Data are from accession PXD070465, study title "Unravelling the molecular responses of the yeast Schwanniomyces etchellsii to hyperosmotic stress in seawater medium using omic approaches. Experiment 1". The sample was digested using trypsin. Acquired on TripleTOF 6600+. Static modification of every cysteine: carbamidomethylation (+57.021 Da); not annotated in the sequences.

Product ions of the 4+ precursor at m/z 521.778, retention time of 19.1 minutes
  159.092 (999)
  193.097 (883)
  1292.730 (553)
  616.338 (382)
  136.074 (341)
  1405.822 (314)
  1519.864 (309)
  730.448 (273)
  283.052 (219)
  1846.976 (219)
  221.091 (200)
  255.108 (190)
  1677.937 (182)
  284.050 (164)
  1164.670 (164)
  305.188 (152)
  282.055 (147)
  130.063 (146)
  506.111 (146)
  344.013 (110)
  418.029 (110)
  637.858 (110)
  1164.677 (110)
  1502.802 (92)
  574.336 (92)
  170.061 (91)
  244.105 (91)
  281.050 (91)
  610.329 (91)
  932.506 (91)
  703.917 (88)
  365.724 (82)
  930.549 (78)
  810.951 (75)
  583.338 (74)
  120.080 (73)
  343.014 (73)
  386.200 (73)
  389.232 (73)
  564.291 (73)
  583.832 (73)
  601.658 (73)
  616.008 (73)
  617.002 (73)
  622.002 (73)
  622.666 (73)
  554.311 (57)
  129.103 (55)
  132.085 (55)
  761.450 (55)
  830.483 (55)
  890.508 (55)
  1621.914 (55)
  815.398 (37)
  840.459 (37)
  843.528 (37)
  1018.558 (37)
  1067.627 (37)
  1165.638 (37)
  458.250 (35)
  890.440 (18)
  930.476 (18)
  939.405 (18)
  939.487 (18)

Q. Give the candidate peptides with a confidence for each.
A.
1) GYWGTNLGAPHSLPTKVTGK | 0.99

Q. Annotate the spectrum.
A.
y3 305.188
y7 730.448
y7^2 365.724
y8 843.528
y9 930.549
y10 1067.627
y11 1164.677
y13 1292.730
y14 1405.822
y15 1519.864
y16^2 810.951
y17 1677.937
y18^2 932.506
y18^3 622.002
b2 221.091
y1-H2O 129.103
y11-NH3^2 574.336
y13-H2O^2 637.858
y18-NH3 1846.976
a2 193.097
internal WG 244.105
internal GTNL 386.200
imm(Y) 136.074
imm(W) 159.092

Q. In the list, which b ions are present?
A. b2.

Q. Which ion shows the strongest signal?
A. m/z 159.092 corresponds to imm(W), i.e. the immonium ion of tryptophan.

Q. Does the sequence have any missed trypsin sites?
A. 1, after K16.

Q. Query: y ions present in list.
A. y3, y7, y8, y9, y10, y11, y13, y14, y15, y16, y17 and y18.